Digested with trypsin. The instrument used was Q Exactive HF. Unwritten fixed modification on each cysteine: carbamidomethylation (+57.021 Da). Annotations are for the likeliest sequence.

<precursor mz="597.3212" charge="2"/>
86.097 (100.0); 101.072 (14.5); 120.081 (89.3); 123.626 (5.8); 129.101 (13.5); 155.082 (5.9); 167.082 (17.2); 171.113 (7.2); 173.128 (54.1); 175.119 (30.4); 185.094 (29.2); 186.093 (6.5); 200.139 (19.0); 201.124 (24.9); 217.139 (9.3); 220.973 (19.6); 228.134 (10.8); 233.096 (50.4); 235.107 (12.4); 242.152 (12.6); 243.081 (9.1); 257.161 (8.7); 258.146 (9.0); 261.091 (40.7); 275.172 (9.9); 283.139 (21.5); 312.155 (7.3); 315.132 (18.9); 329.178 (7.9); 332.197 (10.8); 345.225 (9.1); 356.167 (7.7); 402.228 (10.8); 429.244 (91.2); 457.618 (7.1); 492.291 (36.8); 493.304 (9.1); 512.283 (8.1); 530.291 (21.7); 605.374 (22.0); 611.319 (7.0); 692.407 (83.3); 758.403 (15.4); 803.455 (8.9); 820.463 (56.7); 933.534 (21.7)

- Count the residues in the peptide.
  The peptide is 10 residues long.

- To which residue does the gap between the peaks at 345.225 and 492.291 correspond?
  Gap 147.066: phenylalanine (F), residue mass 147.068.

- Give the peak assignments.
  {"y(1) +R": 175.12, "y(3) +AV": 345.23, "y(4) +F": 492.29, "y(5) +I": 605.37, "y(6) +S": 692.41, "y(7) +Q": 820.46, "y(8) +I": 933.53, "b(2) +EM": 261.09, "y(2)-NH3": 257.16, "y(7)-NH3": 803.46, "y(7)-NH3++": 402.23, "b(2)-H2O": 243.08, "b(3)-H2O": 356.17, "a(2)": 233.10, "int AV": 171.11, "int SI-CO": 173.13, "int SI": 201.12, "int IQS": 329.18, "int IFA": 332.20, "imm. L/I": 86.10, "imm. Q": 101.07, "imm. F": 120.08}

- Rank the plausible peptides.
  EMIQSIFAVR
Confidence: near certain, 99%

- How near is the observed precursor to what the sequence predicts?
  Error +0.3 ppm vs. calculated m/z 597.3210.